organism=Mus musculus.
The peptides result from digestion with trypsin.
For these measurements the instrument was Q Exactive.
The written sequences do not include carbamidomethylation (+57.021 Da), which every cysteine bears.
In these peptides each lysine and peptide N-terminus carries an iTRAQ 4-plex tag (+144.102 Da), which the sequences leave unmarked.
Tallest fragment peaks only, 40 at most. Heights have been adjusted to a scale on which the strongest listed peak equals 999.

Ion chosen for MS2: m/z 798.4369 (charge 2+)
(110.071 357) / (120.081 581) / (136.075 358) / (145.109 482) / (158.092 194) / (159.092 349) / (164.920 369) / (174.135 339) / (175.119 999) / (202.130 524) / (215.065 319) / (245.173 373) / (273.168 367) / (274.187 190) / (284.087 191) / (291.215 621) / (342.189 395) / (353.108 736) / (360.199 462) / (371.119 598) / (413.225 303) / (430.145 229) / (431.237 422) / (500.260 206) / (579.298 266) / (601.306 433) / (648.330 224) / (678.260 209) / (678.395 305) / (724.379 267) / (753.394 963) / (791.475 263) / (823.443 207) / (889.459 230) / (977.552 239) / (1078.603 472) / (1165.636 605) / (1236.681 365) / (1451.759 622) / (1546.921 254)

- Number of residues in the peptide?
  Length: 14 residues.

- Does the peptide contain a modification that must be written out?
  Nope.

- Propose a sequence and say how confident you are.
  GASASTWLTAFALR [0.99]

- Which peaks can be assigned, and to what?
  175.12 (y(1)+), 1165.64 (y(10)+), 120.08 (immonium F), 202.13 (b(1)+), 145.11 (cleaved tag), 1078.60 (y(9)+), 360.20 (b(3)+), 601.31 (b(6)-H2O+), 431.24 (b(4)+), 342.19 (b(3)-H2O+), 245.17 (a(2)+), 273.17 (b(2)+), 1236.68 (y(11)+), 159.09 (immonium W), 174.14 (a(1)+), 678.40 (y(6)+), 413.23 (b(4)-H2O+), 791.48 (y(7)+), 977.55 (y(8)+), 500.26 (b(5)-H2O+), 158.09 (y(1)-NH3+)

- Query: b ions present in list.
  b1, b2, b3 and b4.